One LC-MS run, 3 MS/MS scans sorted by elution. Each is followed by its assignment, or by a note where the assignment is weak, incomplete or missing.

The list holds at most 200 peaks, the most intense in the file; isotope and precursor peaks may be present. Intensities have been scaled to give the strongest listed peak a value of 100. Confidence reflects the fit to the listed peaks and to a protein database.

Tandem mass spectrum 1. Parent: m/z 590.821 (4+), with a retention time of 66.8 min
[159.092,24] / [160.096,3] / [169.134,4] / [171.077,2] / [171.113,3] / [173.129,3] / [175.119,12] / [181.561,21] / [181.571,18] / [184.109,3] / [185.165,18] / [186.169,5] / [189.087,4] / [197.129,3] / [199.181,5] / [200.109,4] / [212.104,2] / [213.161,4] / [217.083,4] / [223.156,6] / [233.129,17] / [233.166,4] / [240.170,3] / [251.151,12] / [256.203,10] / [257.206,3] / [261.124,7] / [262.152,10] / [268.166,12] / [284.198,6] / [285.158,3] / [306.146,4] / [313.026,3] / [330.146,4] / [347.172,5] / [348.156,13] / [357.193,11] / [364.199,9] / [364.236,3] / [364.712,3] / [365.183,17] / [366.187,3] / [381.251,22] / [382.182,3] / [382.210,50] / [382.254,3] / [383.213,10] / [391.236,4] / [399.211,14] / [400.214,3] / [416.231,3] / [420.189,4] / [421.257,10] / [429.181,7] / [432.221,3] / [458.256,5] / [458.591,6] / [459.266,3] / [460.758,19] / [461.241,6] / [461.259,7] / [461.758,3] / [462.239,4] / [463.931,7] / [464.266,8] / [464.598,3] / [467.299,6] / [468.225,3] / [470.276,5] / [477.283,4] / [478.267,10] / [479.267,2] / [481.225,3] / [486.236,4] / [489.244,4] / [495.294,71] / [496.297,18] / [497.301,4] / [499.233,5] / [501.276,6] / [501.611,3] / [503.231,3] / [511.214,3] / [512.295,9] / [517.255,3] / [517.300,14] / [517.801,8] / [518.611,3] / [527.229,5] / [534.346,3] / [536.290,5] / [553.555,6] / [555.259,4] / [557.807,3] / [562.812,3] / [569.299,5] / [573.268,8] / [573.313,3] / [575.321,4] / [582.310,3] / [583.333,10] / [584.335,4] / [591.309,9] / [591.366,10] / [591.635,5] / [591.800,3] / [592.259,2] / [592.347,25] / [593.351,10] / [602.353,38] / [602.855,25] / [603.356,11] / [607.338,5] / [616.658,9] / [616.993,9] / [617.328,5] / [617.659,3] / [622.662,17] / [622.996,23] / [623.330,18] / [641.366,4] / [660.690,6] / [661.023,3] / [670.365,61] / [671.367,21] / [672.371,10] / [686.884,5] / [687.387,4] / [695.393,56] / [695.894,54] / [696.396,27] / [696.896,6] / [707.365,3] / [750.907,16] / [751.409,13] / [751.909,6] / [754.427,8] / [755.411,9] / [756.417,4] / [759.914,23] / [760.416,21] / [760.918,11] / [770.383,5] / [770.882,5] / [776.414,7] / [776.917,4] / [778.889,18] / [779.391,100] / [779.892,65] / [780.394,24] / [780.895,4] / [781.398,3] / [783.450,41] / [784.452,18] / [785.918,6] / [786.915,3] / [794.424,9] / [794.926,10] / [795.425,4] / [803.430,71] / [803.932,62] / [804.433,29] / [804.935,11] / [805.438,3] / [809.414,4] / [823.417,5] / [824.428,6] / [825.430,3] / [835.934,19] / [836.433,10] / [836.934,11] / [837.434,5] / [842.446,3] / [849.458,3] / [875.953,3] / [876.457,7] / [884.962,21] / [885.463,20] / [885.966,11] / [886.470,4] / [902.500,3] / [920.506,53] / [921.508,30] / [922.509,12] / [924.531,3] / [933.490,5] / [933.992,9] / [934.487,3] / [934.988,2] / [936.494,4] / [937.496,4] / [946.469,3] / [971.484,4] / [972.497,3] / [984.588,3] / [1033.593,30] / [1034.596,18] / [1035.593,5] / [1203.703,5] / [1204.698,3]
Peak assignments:
y1 +R	175.119
y2 +S	262.152
y3 +H	399.211
y3 2+	200.109
y4 +L	512.295
y5 +A	583.333
y6 +S	670.365
y7 +I	783.450
y8 +H	920.506
y8 2+	460.758
y9 +L	1033.593
y9 2+	517.300
y10 +K[Acetyl]	1203.703
y10 2+	602.353
y11 2+ +W	695.393
y11 3+	463.931
y12 2+ +E	759.914
y13 2+ +S	803.430
y14 2+ +Y	884.962
y15 2+ +P	933.490
y15 3+	622.662
b2 +NP	212.104
b3 +K[Acetyl]	382.210
b4 +L	495.294
b6 +PY	755.411
b7 +S	842.446
b8 +E	971.484
y3-NH3	382.182
y8-H2O	902.500
y11-NH3 2+	686.884
y12-H2O 2+	750.907
y13-H2O 2+	794.424
y14-H2O 2+	875.953
y14-NH3 2+	876.457
b3-H2O	364.199
b3-NH3	365.183
b4-H2O	477.283
b4-NH3	478.267
b5-NH3	575.321
b7-H2O	824.428
a2	184.109
a4	467.299
internal SE-CO	189.087
internal SE	217.083
internal LH-CO	223.156
internal PY-CO	233.129
internal PK[Acetyl]-CO	240.170
internal LH	251.151
internal K[Acetyl]L-CO	256.203
internal PY	261.124
internal PK[Acetyl]	268.166
internal K[Acetyl]L	284.198
internal PYS-H2O	330.146
internal PYS	348.156
internal WK[Acetyl]	357.193
internal LHI	364.236
internal PK[Acetyl]L	381.251
internal K[Acetyl]LH	421.257
internal LPYS	461.241
internal EWK[Acetyl]-H2O	468.225
internal WK[Acetyl]L	470.276
internal EWK[Acetyl]	486.236
internal SEWK[Acetyl]	573.268
internal WK[Acetyl]LH	607.338
internal PK[Acetyl]LPY	641.366
imm. W	159.092
imm. W 13C	160.096
internal K[Acetyl]L-CO 13C	257.206
b3-NH3 13C	366.187
internal PK[Acetyl]L 13C	382.254
b3 13C	383.213
y3 13C	400.214
y8 2+ 13C	461.259
y8 2+ 13C2	461.758
y11 3+ 13C	464.266
y11 3+ 13C2	464.598
b4-NH3 13C	479.267
b4 13C	496.297
b4 13C2	497.301
y9 2+ 13C	517.801
y5 13C	584.335
y10 2+ 13C	602.855
y10 2+ 13C2	603.356
y15 3+ 13C	622.996
y15 3+ 13C2	623.330
y6 13C	671.367
y6 13C2	672.371
y11-NH3 2+ 13C	687.387
y11 2+ 13C	695.894
y11 2+ 13C2	696.396
y11 2+ 13C3	696.896
y12-H2O 2+ 13C	751.409
y12-H2O 2+ 13C2	751.909
b6 13C	756.417
y12 2+ 13C	760.416
y12 2+ 13C2	760.918
y7 13C	784.452
y13-H2O 2+ 13C	794.926
y13-H2O 2+ 13C2	795.425
y13 2+ 13C	803.932
y13 2+ 13C2	804.433
y13 2+ 13C3	804.935
b7-H2O 13C	825.430
y14 2+ 13C	885.463
y14 2+ 13C2	885.966
y14 2+ 13C3	886.470
y8 13C	921.508
y8 13C2	922.509
y15 2+ 13C	933.992
y15 2+ 13C2	934.487
y15 2+ 13C3	934.988
y9 13C	1034.596
y9 13C2	1035.593
y10 13C	1204.698
Ranking:
1. NPK[Acetyl]LPYSEWK[Acetyl]LHISALHSR (prob. 0.55)
2. [Acetyl]-NPKLPYSEWK[Acetyl]LHISALHSR (prob. 0.10)
3. another sequence or form (prob. 0.35)

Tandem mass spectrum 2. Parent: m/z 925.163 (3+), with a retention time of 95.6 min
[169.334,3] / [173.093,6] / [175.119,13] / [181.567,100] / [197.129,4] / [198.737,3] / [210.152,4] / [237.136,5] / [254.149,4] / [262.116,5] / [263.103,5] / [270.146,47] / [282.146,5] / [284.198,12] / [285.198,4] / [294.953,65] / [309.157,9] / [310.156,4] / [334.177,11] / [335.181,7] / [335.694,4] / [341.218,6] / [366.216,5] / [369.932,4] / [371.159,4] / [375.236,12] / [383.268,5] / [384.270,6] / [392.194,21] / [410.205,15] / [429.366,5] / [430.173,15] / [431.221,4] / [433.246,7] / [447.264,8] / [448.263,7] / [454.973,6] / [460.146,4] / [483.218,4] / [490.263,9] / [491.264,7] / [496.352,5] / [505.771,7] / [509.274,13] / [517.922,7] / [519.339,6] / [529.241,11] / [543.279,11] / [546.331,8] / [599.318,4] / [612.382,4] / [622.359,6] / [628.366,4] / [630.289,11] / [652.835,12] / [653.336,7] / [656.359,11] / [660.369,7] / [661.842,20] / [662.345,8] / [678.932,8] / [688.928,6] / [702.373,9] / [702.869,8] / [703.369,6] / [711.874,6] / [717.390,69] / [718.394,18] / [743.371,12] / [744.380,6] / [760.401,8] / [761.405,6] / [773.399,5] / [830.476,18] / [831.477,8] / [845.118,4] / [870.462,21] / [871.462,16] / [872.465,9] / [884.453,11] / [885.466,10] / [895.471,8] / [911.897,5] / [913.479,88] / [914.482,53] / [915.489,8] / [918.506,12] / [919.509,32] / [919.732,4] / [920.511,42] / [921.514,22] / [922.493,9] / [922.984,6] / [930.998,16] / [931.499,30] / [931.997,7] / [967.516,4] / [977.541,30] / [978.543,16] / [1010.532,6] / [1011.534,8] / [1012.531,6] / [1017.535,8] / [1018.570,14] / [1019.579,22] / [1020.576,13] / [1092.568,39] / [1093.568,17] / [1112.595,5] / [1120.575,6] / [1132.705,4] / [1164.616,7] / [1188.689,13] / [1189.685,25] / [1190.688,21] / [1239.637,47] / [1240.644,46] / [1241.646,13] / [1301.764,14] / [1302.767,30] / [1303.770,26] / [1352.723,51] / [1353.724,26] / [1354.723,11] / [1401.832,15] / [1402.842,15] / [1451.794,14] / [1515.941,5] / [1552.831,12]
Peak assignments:
y1 +R	175.119
y3 +SI	375.236
y4 +D	490.263
y5 +K[Acetyl]	660.369
y6 +G	717.390
y7 +L	830.476
y8 +F	977.541
y9 +D	1092.568
y10 +F	1239.637
y11 +I	1352.723
y12 +V	1451.794
y13 +T	1552.831
y16 2+ +PPN	930.998
b3 +YEH	430.173
b4 +V	529.241
b5 +T	630.289
b6 +L	743.371
b7 +K[Acetyl]	913.479
b8 +P	1010.532
b8 2+	505.771
b11 2+ +PNT	661.842
y16-NH3 2+	922.493
b7-H2O	895.471
b11-H2O 2+	652.835
b12-H2O 2+	702.373
internal PPN	309.157
internal LGK[Acetyl]	341.218
internal PPNT	410.205
internal PPNTV	509.274
internal PPNTVI	622.359
b11-H2O 2+ 13C	653.336
b11 2+ 13C	662.345
b12-H2O 2+ 13C	702.869
b12-H2O 2+ 13C2	703.369
y6 13C	718.394
b6 13C	744.380
y7 13C	831.477
b7 13C	914.482
b7 13C2	915.489
y16 2+ 13C	931.499
y16 2+ 13C2	931.997
y8 13C	978.543
b8 13C	1011.534
b8 13C2	1012.531
y9 13C	1093.568
y10 13C	1240.644
y10 13C2	1241.646
y11 13C	1353.724
y11 13C2	1354.723
Ranking:
1. YEHVTLK[Acetyl]PPNTVIFDFLGK[Acetyl]DSIR (prob. 0.90)
Protein: DNA topoisomerase 1 (TOP1, P04786)
Location: 440-462

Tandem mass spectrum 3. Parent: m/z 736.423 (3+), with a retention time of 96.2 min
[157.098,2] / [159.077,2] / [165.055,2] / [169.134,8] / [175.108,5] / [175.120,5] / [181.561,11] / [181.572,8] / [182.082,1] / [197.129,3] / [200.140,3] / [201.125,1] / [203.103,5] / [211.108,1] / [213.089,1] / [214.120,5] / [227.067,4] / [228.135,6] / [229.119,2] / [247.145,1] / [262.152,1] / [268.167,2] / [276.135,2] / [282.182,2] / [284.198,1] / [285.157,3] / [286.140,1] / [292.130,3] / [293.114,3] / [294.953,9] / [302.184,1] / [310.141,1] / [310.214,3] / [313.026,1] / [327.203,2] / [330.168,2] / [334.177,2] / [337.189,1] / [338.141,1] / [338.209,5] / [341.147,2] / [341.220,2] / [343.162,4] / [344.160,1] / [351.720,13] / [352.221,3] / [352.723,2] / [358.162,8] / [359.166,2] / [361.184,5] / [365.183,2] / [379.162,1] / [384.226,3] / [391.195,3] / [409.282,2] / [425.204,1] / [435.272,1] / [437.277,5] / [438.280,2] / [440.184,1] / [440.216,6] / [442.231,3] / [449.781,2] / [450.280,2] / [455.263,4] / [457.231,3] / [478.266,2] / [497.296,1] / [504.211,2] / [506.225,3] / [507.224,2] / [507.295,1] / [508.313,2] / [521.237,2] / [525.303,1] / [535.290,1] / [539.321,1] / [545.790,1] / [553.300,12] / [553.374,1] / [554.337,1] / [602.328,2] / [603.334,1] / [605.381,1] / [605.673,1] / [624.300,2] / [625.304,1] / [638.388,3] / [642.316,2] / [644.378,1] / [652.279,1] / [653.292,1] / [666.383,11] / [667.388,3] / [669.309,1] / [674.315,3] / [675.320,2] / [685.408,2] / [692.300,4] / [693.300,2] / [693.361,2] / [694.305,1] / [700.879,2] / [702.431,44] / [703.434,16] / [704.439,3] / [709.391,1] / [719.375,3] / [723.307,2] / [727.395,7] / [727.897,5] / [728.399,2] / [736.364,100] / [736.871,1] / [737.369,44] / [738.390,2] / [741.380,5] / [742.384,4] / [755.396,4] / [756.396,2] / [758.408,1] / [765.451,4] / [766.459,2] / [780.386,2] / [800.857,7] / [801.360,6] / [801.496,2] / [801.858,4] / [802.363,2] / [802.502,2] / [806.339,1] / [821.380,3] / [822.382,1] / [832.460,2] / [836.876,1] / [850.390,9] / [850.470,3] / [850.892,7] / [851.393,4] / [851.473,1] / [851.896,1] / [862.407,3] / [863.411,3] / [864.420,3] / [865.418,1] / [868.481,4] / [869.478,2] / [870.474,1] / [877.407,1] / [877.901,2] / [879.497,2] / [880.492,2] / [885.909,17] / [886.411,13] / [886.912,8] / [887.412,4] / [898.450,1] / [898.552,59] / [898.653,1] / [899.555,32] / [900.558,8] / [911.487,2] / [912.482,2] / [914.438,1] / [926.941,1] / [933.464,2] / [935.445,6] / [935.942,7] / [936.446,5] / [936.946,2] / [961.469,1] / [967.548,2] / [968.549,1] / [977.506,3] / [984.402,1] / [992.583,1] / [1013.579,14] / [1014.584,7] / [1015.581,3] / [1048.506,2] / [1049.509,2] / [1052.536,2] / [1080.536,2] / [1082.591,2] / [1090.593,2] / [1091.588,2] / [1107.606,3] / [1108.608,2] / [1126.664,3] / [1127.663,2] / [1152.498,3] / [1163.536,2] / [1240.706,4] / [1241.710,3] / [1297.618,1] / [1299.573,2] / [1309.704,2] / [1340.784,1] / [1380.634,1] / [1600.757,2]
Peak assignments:
y1 +R	175.120
y3 +FL	435.272
y4 +K[Acetyl]	605.381
y5 +P	702.431
y5 2+	351.720
y6 +V	801.496
y7 +P	898.552
y7 2+	449.781
y8 +D	1013.579
y8 2+	507.295
y9 +L	1126.664
y10 +N	1240.706
b2 +TT	203.103
b6	642.316
b7 +L	755.396
b8 +I	868.481
b9 +V	967.548
b12 +NLD	1309.704
y5-NH3	685.408
b6-H2O	624.300
b8-H2O	850.470
a2	175.108
internal IVN	327.203
internal GK[Acetyl]L	341.220
internal DGK[Acetyl]	343.162
internal PDGK[Acetyl]	440.216
internal VNLD	442.231
internal PDGK[Acetyl]L	553.300
internal PDGK[Acetyl]LI	666.383
y5 2+ 13C	352.221
y5 2+ 13C2	352.723
y7 2+ 13C	450.280
b6-H2O 13C	625.304
internal PDGK[Acetyl]LI 13C	667.388
y5 13C	703.434
y5 13C2	704.439
b7 13C	756.396
y6 13C	802.502
b8-H2O 13C	851.473
b8 13C	869.478
b8 13C2	870.474
y7 13C	899.555
y7 13C2	900.558
b9 13C	968.549
y8 13C	1014.584
y8 13C2	1015.581
y9 13C	1127.663
y10 13C	1241.710
Ranking:
1. TTPDGK[Acetyl]LIVNLDPVPK[Acetyl]FLR (prob. 0.90)
Protein: Phosphopantothenate--cysteine ligase CAB2 (CAB2, P40506)
Location: 247-265

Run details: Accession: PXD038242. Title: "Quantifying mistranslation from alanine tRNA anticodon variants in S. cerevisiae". Species sampled: Saccharomyces cerevisiae. Sample conditions: material: cells; medium: medium lacking leucine and uracil. The protease used was trypsin. Measured on Orbitrap Eclipse (HCD).